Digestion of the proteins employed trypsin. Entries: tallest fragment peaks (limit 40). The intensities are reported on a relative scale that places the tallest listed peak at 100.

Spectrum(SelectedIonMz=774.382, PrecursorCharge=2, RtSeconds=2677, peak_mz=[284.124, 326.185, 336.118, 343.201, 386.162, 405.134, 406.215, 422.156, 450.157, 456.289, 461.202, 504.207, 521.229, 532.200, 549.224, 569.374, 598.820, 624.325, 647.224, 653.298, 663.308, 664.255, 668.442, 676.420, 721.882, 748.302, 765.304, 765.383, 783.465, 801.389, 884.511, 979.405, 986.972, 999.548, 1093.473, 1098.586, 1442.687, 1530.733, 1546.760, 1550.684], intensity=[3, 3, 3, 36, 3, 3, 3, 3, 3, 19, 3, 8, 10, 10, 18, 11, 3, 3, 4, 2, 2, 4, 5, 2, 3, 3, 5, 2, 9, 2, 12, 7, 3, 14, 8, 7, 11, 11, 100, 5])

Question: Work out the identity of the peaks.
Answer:
- y3, 343.201
- y4, 456.289
- b5, 549.224
- y9, 999.548
- y8, 884.511
- y5, 569.374
- a5, 521.229
- b5-NH3, 532.200
- y7, 783.465
- b9, 979.405
- y6, 668.442
- b7, 765.304
- b6-NH3, 647.224
- b6, 664.255
- y3-NH3, 326.185
- b4, 450.157
- b3, 336.118
- precursor-H2O 2+, 765.383

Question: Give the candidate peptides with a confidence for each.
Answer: YGDNVDTDVIIPAR
Assignment confidence: 99%
Other possibilities: -